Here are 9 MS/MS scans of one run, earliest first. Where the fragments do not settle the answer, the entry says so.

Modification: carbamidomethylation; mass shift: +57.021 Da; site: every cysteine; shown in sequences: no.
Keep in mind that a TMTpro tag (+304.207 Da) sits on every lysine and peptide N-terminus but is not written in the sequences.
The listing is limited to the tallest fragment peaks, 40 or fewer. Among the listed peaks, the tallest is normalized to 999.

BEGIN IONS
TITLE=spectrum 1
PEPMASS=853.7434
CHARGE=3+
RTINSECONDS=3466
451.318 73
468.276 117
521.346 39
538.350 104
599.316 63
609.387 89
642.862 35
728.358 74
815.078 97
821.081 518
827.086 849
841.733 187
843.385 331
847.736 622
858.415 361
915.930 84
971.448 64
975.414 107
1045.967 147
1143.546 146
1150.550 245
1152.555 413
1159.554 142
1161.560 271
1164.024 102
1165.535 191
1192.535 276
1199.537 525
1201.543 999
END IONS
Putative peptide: YMEDSTY[Phospho]Y[Phospho]KASK via the M+1 peak, 90%
Modified residues: phosphorylation on Y7 and phosphorylation on Y8; Calculated mass: 2557.2034 Da; Share of listed intensity explained: 32%; Protein match: Focal adhesion kinase 1 (PTK2, Q05397); Protein's organism: Homo sapiens; Residues whose order the peaks leave open: S5-Y7
Assigned peaks: y1 = 451.318 | b1 = 468.276 | y4^2 = 521.346 | y2 = 538.350 | b2 = 599.316 | y3 = 609.387 | y5^2 = 642.862 | b3 = 728.358 | b4 = 843.385 | p-NH3^3 = 847.736 | y8^2 = 858.415 | y9^2 = 915.930 | y10-H2O^2 = 971.448 | b9^2 = 975.414 | y11^2 = 1045.967

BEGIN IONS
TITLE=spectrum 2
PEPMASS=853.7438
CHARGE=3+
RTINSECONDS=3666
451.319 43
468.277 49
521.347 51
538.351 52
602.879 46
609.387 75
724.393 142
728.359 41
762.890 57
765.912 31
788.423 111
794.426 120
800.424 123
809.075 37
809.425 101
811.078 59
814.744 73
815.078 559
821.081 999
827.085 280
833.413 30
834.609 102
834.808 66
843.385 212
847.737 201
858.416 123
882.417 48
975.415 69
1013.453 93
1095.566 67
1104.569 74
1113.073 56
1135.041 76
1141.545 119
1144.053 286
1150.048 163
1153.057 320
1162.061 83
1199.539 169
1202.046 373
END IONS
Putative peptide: YMEDST[Phospho]Y[Phospho]YKASK via the M+1 peak, 55%; YMEDST[Phospho]YY[Phospho]KASK via the M+1 peak, 20%; YMEDS[Phospho]TY[Phospho]YKASK via the M+1 peak, 15%; YMEDS[Phospho]TYY[Phospho]KASK via the M+1 peak, 5%
Protein match: Focal adhesion kinase 1 (PTK2, Q05397); Protein's organism: Homo sapiens
Assigned peaks (first sequence): y1 = 451.319 | b1 = 468.277 | y4^2 = 521.347 | y2 = 538.351 | y5^2 = 602.879 | y3 = 609.387 | y6^2 = 724.393 | b3 = 728.359 | y7-H3PO4^2 = 765.912 | y8-H3PO4^2 = 809.425 | b4 = 843.385 | p-NH3^3 = 847.737 | y8^2 = 858.416 | b9^2 = 975.415 | b6-H3PO4 = 1013.453

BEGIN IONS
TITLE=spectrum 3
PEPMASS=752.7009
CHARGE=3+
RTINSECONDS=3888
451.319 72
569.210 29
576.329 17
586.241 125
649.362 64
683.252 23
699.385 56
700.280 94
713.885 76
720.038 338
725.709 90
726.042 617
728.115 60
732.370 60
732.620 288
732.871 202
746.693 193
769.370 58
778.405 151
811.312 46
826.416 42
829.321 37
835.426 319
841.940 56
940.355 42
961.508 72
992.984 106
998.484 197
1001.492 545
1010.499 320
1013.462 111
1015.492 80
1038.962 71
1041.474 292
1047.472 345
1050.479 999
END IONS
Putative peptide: Y[Phospho]GLFKEENPY[Phospho]AR via the M+1 peak, 75%
Assigned peaks: y4-NH3 = 569.210 | y4 = 586.241 | b5^2 = 649.362 | y5-NH3 = 683.252 | y5 = 700.280 | b6^2 = 713.885 | p-NH3^3 = 746.693 | y9^2 = 769.370 | b7^2 = 778.405 | y6-H2O = 811.312 | b8-H2O^2 = 826.416 | y6 = 829.321 | b8^2 = 835.426 | y7-H2O = 940.355

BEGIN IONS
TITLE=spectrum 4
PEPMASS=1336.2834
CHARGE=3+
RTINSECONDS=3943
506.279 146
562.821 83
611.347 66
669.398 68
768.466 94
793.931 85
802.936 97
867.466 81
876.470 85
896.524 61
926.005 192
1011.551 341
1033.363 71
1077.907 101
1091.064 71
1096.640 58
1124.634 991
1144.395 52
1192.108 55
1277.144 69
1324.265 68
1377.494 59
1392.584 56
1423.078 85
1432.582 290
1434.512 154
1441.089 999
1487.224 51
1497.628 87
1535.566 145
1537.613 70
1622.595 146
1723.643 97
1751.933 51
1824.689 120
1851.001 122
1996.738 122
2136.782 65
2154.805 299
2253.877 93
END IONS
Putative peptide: HQVVQDLPPANTFVGTGDTTSTGSEQYSDY[Phospho]SYR via the M+2 peak, 45%; HQVVQDLPPANTFVGTGDTTSTGSEQYSDYSY[Phospho]R via the M+2 peak, 35%; HQVVQDLPPANTFVGTGDTTSTGSEQY[Phospho]SDYSYR via the M+2 peak, 20%
Protein match: Protocadherin-1 (PCDH1, Q08174); Protein's organism: Homo sapiens
Assigned peaks (first sequence): b6^2 = 506.279 | b7^2 = 562.821 | b8^2 = 611.347 | b3 = 669.398 | b4 = 768.466 | b12-H2O^2 = 793.931 | b12^2 = 802.936 | b13-H2O^2 = 867.466 | b13^2 = 876.470 | b5 = 896.524 | b14^2 = 926.005 | b6 = 1011.551 | y7 = 1033.363 | y19^2 = 1077.907 | b18^2 = 1091.064 | a7 = 1096.640 | b7 = 1124.634 | y8-NH3 = 1144.395 | b20^2 = 1192.108 | b22-H2O^2 = 1277.144 | y10 = 1377.494 | y26-NH3^2 = 1432.582 | y11 = 1434.512 | y26^2 = 1441.089 | y27^2 = 1497.628 | y12 = 1535.566 | y13 = 1622.595 | y14 = 1723.643 | b13 = 1751.933 | y15 = 1824.689 | b14 = 1851.001 | y17 = 1996.738 | y19-H2O = 2136.782 | y19 = 2154.805 | y20 = 2253.877

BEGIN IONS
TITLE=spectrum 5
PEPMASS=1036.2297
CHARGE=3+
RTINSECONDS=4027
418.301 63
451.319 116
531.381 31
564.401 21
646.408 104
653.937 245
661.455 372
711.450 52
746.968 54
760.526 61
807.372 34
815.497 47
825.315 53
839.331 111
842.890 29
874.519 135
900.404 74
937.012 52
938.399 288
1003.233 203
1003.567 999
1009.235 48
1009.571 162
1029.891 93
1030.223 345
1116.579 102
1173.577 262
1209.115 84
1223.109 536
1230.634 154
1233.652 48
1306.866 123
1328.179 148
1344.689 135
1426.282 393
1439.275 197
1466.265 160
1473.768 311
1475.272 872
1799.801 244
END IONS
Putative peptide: LLDIDETEY[Phospho]HADGGKVPIK via the M+1 peak, 99%
Modified residues: phosphorylation on Y9; Calculated mass: 3104.6617 Da; Share of listed intensity explained: 65%; Protein match: Receptor tyrosine-protein kinase erbB-2 (ERBB2, P04626); Protein's organism: Homo sapiens; Residues whose order the peaks leave open: I4-D5, T7-E8, G13-K15
Assigned peaks: b1 = 418.301 | y1 = 451.319 | b2 = 531.381 | y2 = 564.401 | b3 = 646.408 | y7^2 = 653.937 | y3 = 661.455 | y8^2 = 711.450 | y9^2 = 746.968 | y4 = 760.526 | b10^2 = 807.372 | y10^2 = 815.497 | b11^2 = 842.890 | b5 = 874.519 | b12^2 = 900.404 | y11^2 = 937.012 | p-H3PO4^3 = 1003.233 | b6 = 1003.567 | p-H2O^3 = 1029.891 | p-NH3^3 = 1030.223 | y14^2 = 1116.579 | b15^2 = 1173.577 | b16^2 = 1223.109 | y16^2 = 1230.634 | b8 = 1233.652 | y7 = 1306.866 | b18^2 = 1328.179 | y18^2 = 1344.689 | b12 = 1799.801

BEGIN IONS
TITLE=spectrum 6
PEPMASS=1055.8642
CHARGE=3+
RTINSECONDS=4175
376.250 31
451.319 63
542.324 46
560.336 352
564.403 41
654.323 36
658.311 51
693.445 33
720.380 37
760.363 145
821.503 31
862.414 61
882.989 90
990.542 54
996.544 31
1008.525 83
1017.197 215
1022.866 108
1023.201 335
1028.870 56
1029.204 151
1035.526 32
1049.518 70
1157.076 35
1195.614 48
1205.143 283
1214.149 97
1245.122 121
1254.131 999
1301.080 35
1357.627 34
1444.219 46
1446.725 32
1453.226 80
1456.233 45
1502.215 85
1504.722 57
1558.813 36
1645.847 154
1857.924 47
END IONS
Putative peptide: ATT[Phospho]PPNQGRPDSPVY[Phospho]ANLQELK via the M+1 peak, 90%; AT[Phospho]TPPNQGRPDSPVY[Phospho]ANLQELK via the M+1 peak, 10%
Modified residues: phosphorylation on T3 and phosphorylation on Y15; Calculated mass: 3163.5601 Da; Share of listed intensity explained: 64%; Protein match: Rho GTPase-activating protein 12 (ARHGAP12, Q8IWW6); Protein's organism: Homo sapiens; Residues whose order the peaks leave open: T2-T3, N6-R9, P10-D11, P13-Y15, A16-L18
Assigned peaks (first sequence): b1 = 376.250 | y1 = 451.319 | y7^2 = 560.336 | y2 = 564.403 | b9^2 = 654.323 | b3 = 658.311 | y3 = 693.445 | b11^2 = 760.363 | y4 = 821.503 | b7-H3PO4 = 996.544 | p-H3PO4^3 = 1022.866 | p-H3PO4^3 13C = 1023.201 | p-H2O^3 = 1049.518 | y17^2 = 1157.076 | y19-H2O^2 = 1245.122 | y19^2 = 1254.131 | b20^2 = 1301.080 | b21^2 = 1357.627 | y10 = 1558.813 | y11 = 1645.847 | y13 = 1857.924

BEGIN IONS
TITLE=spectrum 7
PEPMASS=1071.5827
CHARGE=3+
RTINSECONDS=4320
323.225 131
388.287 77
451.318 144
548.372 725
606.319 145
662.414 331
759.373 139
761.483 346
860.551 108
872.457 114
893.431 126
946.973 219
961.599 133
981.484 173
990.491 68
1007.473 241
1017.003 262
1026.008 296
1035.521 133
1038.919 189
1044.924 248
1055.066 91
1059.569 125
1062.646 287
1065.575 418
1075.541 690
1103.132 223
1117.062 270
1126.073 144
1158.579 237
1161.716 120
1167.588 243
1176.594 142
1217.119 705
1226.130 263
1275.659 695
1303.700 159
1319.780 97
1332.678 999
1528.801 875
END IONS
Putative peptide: WDTGENPIY[Phospho]KSAVTTVVNPK via the M+1 peak, 99%
Modified residues: phosphorylation on Y9; Calculated mass: 3210.7148 Da; Share of listed intensity explained: 79%; Protein match: Integrin beta-1 (ITGB1, P05556); Protein's organism: Homo sapiens; Residues whose order the peaks leave open: W1-D2, T3-E5, P7-K10
Assigned peaks: y1 = 451.318 | y2 = 548.372 | b2 = 606.319 | y3 = 662.414 | y4 = 761.483 | y5 = 860.551 | b5 = 893.431 | b10^2 = 946.973 | y6 = 961.599 | b11-H2O^2 = 981.484 | b11^2 = 990.491 | b6 = 1007.473 | b12-H2O^2 = 1017.003 | b12^2 = 1026.008 | y7 = 1062.646 | p-NH3^3 = 1065.575 | b13^2 = 1075.541 | y14^2 = 1103.132 | b14-H2O^2 = 1117.062 | b14^2 = 1126.073 | y8 = 1161.716 | b15-H2O^2 = 1167.588 | b15^2 = 1176.594 | b16-H2O^2 = 1217.119 | b16^2 = 1226.130 | b17^2 = 1275.659 | y18^2 = 1303.700 | y10 = 1319.780 | b18^2 = 1332.678

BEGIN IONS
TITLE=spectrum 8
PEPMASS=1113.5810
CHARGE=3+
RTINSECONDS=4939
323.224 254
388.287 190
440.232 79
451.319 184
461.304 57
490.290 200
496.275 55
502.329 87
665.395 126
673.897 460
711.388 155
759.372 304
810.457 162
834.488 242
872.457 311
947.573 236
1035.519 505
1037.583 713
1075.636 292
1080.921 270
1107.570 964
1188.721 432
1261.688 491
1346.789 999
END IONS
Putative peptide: EVTTVLQADSAEY[Phospho]AQPLVGGIVGTLHQR via the M+2 peak, 80%; EVTTVLQADS[Phospho]AEYAQPLVGGIVGTLHQR via the M+2 peak, 10%
Protein match: Discoidin, CUB and LCCL domain-containing protein 2 (DCBLD2, Q96PD2); Protein's organism: Homo sapiens
Assigned peaks (first sequence): y3 = 440.232 | y13^2 = 673.897 | y6 = 711.388 | y7 = 810.457 | b5 = 834.488 | b6 = 947.573 | y10 = 1037.583 | b7 = 1075.636 | b9 = 1261.688 | y13 = 1346.789

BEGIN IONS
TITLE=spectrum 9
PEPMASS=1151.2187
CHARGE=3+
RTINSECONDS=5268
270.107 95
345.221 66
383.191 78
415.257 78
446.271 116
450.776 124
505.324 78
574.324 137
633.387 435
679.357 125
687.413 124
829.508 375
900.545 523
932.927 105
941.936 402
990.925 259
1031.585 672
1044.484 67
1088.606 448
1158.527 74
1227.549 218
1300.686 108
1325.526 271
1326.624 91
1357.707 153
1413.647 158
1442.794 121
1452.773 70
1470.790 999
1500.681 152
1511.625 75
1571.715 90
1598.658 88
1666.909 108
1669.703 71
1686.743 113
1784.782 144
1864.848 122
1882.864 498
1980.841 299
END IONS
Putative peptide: TVQPVAMGPDGLPVDASSVS[Phospho]NNY[Phospho]IQTLGR via the M+1 peak, 99%
Modified residues: phosphorylation on S20 and phosphorylation on Y23; Calculated mass: 3449.6264 Da; Share of listed intensity explained: 92%; Protein match: Catenin delta-1 (CTNND1, O60716); Protein's organism: Homo sapiens; Residues whose order the peaks leave open: T1-V2, P4-V5, P9-D10, P13-V14, S18-V19, N22-Y23, L27-R29
Assigned peaks: GPD internal = 270.107 | y3 = 345.221 | PDGL internal = 383.191 | y4 = 446.271 | b2 = 505.324 | y5 = 574.324 | b3 = 633.387 | y6 = 687.413 | b5 = 829.508 | b6 = 900.545 | y17-H3PO4^2 = 941.936 | y17^2 = 990.925 | b7 = 1031.585 | y8 = 1044.484 | b8 = 1088.606 | y9 = 1158.527 | y10-H3PO4 = 1227.549 | b10 = 1300.686 | y10 = 1325.526 | y11-H3PO4 = 1326.624 | b11 = 1357.707 | y12-H3PO4 = 1413.647 | a12 = 1442.794 | b12-H2O = 1452.773 | b12 = 1470.790 | y13-H3PO4 = 1500.681 | y12 = 1511.625 | y14-H3PO4 = 1571.715 | y13 = 1598.658 | b14 = 1666.909 | y14 = 1669.703 | y15-H3PO4 = 1686.743 | y17-H3PO4 = 1882.864 | y17 = 1980.841

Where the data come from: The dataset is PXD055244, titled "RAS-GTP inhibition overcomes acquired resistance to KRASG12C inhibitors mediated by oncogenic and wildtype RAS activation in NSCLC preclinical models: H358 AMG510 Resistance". The material is from Homo sapiens. Sample conditions: strain: NCI-H358; material: cells; mixed: parental and AMG510-resistant cells, untreated or AMG510-treated, 3 replicates each. Digestion enzyme: trypsin. Which instrument? Q Exactive.